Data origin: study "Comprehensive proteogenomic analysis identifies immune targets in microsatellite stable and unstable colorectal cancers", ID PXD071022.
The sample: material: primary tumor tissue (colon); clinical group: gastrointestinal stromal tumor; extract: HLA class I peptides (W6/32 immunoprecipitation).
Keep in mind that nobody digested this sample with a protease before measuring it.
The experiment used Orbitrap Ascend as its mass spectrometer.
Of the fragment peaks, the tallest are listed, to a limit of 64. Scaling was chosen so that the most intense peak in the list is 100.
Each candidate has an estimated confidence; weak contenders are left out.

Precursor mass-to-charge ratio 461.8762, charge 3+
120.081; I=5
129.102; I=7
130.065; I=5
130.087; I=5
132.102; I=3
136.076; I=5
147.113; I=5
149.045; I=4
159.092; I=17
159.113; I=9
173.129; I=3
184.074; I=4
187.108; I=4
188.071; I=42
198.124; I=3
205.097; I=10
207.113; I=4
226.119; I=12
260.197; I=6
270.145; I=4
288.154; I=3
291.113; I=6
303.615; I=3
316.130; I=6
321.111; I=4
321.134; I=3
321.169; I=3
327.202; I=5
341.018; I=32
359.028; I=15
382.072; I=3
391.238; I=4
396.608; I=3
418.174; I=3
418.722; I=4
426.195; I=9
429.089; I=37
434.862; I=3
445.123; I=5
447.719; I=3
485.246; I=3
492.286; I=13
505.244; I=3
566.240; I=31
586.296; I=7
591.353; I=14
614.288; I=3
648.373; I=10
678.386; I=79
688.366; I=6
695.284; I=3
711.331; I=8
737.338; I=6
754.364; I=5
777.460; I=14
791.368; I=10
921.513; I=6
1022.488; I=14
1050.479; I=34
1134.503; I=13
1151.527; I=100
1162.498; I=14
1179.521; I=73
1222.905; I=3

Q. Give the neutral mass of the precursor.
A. Computed: 1382.607 Da. Method: (m/z − 1.00728) × 3.

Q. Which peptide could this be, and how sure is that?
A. RMYDERAQEW (confidence 99%)

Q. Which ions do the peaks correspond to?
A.
205.097  y1 +W
566.240  b4
695.284  b5 +E
426.195  b6^2+ +R
1050.479  b8 +AQ
1179.521  b9 +E
316.130  y2-18
1162.498  b9-17
1022.488  a8
1151.527  a9
485.246  ERAQ internal
136.076  immonium Y
159.092  immonium W
Likely also present: GSVSVTMIK (2+, m/z 461.26): y1 147.113, y2 260.197, y3 391.238, y4 492.286, y5 591.353, y6 678.386, y7 777.460